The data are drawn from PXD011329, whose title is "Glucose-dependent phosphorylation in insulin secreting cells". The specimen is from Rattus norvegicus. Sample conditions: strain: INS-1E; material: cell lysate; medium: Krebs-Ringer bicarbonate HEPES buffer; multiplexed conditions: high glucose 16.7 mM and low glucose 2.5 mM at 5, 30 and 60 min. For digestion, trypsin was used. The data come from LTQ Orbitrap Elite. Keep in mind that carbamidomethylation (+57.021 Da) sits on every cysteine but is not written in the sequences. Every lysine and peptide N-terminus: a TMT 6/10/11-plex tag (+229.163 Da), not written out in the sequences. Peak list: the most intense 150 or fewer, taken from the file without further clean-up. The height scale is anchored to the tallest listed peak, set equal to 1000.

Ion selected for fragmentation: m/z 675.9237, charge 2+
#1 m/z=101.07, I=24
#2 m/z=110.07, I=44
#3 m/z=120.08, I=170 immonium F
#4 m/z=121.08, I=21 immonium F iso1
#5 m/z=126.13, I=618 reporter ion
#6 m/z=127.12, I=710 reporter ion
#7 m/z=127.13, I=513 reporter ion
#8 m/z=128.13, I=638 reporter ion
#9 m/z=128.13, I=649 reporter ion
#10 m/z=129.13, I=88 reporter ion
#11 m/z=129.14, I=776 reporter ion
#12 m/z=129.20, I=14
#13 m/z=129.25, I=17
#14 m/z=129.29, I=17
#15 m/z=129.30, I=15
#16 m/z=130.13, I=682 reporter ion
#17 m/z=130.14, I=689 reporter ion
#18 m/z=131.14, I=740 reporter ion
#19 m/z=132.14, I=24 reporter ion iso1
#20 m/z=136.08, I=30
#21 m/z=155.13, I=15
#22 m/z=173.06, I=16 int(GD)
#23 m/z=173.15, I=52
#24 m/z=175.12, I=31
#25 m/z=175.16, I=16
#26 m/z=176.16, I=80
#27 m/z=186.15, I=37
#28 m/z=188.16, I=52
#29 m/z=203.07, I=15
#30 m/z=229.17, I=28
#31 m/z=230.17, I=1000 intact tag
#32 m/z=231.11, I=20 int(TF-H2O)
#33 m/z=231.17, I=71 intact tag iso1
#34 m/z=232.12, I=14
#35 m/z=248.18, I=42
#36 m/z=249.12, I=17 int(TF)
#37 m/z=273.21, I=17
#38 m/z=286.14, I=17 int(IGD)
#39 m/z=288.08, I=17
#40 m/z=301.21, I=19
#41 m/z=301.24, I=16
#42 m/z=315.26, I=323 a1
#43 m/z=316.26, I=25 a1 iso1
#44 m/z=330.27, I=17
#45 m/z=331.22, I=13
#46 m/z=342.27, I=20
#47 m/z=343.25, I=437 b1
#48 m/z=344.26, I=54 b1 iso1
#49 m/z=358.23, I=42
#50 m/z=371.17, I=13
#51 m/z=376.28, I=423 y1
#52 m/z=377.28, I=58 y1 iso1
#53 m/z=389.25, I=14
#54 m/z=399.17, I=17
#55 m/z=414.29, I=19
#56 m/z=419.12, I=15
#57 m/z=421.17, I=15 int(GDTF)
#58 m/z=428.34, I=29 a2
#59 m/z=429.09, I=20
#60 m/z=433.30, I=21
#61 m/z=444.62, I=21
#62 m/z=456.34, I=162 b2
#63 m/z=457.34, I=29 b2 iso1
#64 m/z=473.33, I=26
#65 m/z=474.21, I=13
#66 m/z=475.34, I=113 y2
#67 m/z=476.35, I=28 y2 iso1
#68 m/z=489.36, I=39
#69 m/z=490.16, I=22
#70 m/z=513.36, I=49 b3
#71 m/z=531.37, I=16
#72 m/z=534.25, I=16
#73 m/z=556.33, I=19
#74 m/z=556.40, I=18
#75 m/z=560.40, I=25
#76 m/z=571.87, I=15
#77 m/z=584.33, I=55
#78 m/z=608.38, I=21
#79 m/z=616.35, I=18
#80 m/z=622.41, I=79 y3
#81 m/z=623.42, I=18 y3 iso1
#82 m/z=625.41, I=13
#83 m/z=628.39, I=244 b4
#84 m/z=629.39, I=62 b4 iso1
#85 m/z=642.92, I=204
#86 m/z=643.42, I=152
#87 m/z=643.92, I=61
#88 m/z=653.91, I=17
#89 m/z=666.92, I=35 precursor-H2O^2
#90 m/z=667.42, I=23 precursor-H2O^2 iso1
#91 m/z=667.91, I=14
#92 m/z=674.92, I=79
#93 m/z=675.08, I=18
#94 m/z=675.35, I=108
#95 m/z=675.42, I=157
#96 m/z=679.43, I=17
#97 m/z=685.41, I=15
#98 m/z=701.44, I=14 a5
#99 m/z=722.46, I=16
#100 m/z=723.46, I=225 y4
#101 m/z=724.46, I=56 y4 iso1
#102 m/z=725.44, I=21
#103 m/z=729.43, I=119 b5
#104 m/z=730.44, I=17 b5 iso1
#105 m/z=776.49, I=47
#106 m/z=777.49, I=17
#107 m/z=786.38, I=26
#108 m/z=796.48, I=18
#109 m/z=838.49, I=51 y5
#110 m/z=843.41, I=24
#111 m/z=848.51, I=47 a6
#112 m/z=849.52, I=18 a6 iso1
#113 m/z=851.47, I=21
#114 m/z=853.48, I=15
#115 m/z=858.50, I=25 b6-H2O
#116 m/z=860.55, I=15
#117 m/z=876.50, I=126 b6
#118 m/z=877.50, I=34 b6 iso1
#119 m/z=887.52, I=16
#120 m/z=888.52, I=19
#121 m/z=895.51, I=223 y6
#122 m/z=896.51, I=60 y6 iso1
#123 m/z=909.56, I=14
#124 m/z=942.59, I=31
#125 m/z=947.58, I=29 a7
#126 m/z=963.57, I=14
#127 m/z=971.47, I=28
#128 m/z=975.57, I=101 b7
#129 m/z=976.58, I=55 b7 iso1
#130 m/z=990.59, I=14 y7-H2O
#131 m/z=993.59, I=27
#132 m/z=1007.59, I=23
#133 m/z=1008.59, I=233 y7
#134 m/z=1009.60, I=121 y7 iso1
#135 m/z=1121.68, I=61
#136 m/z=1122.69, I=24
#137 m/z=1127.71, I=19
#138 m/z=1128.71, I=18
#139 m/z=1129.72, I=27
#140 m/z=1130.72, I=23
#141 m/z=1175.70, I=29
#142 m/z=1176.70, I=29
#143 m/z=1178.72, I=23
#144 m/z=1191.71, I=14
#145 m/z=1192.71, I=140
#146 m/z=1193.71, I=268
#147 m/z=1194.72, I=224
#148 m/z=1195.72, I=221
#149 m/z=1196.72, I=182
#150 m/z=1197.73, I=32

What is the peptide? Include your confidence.
* IIGDTFVK (prob. 99%)

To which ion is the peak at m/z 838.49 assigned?
The signal at m/z 838.49 corresponds to y5, namely the last 5 residues (DTFVK), charge 1+.

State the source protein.
GMP synthase [glutamine-hydrolyzing] (Gmps, Q4V7C6), residues 339 to 346.